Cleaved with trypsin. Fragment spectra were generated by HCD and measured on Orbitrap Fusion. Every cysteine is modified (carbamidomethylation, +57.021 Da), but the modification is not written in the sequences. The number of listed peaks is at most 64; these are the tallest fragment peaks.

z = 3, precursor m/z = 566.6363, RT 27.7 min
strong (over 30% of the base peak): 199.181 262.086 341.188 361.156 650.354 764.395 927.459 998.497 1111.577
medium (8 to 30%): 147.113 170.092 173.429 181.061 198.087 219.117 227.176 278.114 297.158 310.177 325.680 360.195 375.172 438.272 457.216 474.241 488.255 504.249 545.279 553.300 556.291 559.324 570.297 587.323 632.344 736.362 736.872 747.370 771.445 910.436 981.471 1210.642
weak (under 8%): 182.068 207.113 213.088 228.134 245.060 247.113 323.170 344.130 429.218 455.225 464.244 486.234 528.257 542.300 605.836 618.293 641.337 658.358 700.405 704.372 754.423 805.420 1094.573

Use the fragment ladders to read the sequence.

Precursor neutral mass is 1696.887 Da (m/z 566.6363, charge state 3+).

Reading the y ions from the C-terminus, with water plus a proton (19.018) as the start:
y1 147.113: +128.095 = K
y2 310.177: +163.064 = Y
y3 438.272: +128.095 = K
y4 553.300: +115.028 = D
y5 650.354: +97.054 = P
y6 764.395: +114.041 = N
y7 927.459: +163.064 = Y
y8 998.497: +71.038 = A
y9 1111.577: +113.080 = L/I
y10 1210.642: +99.065 = V
Step from the final y ion to the whole peptide (MH+): 487.25 = a gap, left open

The b-ion series, read from the N-terminus, with a start of 1.007 (one proton):
b2 227.176: +226.169 = maybe L/I + L/I
b4 488.255: +261.079 = tentatively C(+57.02) + T, or M(+15.99) + N, order unknown
b5 587.323: +99.068 = V
b6 700.405: +113.082 = L/I
b7 771.445: +71.040 = A

Combined: [226.169][261.079]VLAYNPDKYK. These steps give only the mass of each gap. L = Leu or Ile.

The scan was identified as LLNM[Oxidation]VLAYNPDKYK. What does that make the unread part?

226.169 = LL (calculated 226.168)
261.079 = NM[Oxidation] (calculated 261.078)
Peptide mass: 1696.886 Da (calculated).

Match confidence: confident, 99%
Marked peaks: y1 = 147.113, a2 = 199.181, internal-PD = 213.088, internal-M[Oxidation]V-28 = 219.117, b2 = 227.176, internal-LN = 228.134, internal-M[Oxidation]V = 247.113, internal-NM[Oxidation] = 262.086, internal-YN = 278.114, y2 = 310.177, y5^2+ = 325.680, internal-M[Oxidation]VL = 360.195, internal-NM[Oxidation]V = 361.156, internal-LNM[Oxidation] = 375.172, y3 = 438.272, y7-18^2+ = 455.225, internal-LNM[Oxidation]V = 474.241, b4 = 488.255, internal-PDKY = 504.249, y4 = 553.300, y9^2+ = 556.291, b5-17 = 570.297, b5 = 587.323, y5-18 = 632.344, y5 = 650.354, b6 = 700.405, y12-64^2+ = 704.372, y12^2+ = 736.362, y6-17 = 747.370, b7-17 = 754.423, y6 = 764.395, b7 = 771.445, y7-17 = 910.436, y7 = 927.459, y8-17 = 981.471, y8 = 998.497, y9 = 1111.577, y10 = 1210.642